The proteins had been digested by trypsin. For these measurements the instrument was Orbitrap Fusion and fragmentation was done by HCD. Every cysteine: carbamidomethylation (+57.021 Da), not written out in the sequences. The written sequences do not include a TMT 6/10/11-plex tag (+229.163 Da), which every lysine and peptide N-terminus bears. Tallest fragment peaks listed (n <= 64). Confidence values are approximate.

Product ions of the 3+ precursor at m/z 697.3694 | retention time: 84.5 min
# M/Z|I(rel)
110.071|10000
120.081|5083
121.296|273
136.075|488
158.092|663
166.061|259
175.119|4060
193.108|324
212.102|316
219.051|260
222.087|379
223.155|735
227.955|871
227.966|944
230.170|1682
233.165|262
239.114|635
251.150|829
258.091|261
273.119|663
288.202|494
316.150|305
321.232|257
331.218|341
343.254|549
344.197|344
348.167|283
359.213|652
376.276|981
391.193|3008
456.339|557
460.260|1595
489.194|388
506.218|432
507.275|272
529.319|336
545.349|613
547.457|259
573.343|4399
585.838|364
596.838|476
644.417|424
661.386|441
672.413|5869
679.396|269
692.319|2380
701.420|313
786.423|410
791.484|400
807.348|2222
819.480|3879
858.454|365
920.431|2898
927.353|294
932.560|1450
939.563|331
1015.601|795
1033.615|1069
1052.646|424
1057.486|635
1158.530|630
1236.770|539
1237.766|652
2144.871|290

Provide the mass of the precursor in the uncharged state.
2089.086 Da, found by subtracting 1.00728 from the m/z and multiplying the difference by 3.

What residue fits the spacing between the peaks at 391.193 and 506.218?
The difference is 115.025, which corresponds to aspartate (D), residue mass 115.027.

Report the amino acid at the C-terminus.
R, arginine.

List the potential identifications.
ETLVFLTHLDSVDTDR 0.99

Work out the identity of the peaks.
{"y1+": 175.119, "y3+": 391.193, "y4+": 506.218, "y6+": 692.319, "y7+": 807.348, "y8+": 920.431, "y9+": 1057.486, "y10+": 1158.530, "b1+": 359.213, "b2+": 460.260, "b3+": 573.343, "b4+": 672.413, "b5+": 819.480, "b6+": 932.560, "b7+": 1033.615, "b8++": 585.838, "y1-NH3+": 158.092, "y2-NH3+": 273.119, "y4-NH3+": 489.194, "b7-H2O+": 1015.601, "a1+": 331.218, "a3+": 545.349, "a4+": 644.417, "a5+": 791.484, "int(HL-CO)": 223.155, "int(TH)": 239.114, "int(HL)": 251.150, "int(LDS)": 316.150, "H immonium": 110.071, "F immonium": 120.081, "intact tag": 230.170}

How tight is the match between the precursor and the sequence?
Theoretical m/z = 697.3704, thus error = -1.5 ppm.

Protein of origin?
Exportin-1 (emb, Q9TVM2), residues 451 to 466.